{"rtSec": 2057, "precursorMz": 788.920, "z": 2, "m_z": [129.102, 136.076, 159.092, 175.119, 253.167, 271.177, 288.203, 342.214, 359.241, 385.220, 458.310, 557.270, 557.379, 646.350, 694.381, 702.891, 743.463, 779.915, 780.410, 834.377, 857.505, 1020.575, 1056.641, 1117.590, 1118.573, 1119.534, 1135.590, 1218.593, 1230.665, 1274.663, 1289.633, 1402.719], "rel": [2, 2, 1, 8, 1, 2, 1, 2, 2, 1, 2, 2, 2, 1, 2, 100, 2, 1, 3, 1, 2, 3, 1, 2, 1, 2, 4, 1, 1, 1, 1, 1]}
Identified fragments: 175.12 y1 +R, 288.20 y2 +L, 359.24 y3 +A, 458.31 y4 +V, 557.38 y5 +V, 743.46 y6 +W, 857.51 y7 +N, 1020.58 y8 +Y, 1135.59 y9 +D, 646.35 y10²⁺ +R, 702.89 y11²⁺ +I, 557.27 b5, 834.38 b7 +YN, 1119.53 b9 +WV, 1218.59 b10 +V, 1289.63 b11 +A, 1402.72 b12 +L, 271.18 y2-NH3, 342.21 y3-NH3, 1117.59 y9-H2O, 1118.57 y9-NH3, 1274.66 y10-NH3, 694.38 y11-NH3²⁺, 779.92 prec-H2O²⁺, 780.41 prec-NH3²⁺, 385.22 DIR internal, 136.08 imm. Y, 159.09 imm. W
Top hit: GDIRDYNWVVALR
Assignment confidence: 0.99
Molecular formula: C71H109N21O20
Calculated monoisotopic mass: 1575.8158 Da
Cleavages seen: 11 of 12
Protein's organism: Methanococcus maripaludis
Precursor neutral mass: 1575.825 Da
Order taken from the database: G1-D2

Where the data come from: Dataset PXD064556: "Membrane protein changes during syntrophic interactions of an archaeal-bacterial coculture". Species in the dataset: Nitratidesulfovibrio vulgaris str. Hildenborough and Methanococcus maripaludis S2. Conditions of this sample: treatment: monoculture; material: whole cells; medium: CCMA medium, anaerobic, 37 °C; time: stationary phase. The enzyme used for digestion was trypsin. The instrument in this experiment was Orbitrap Exploris 480; ions were fragmented by HCD.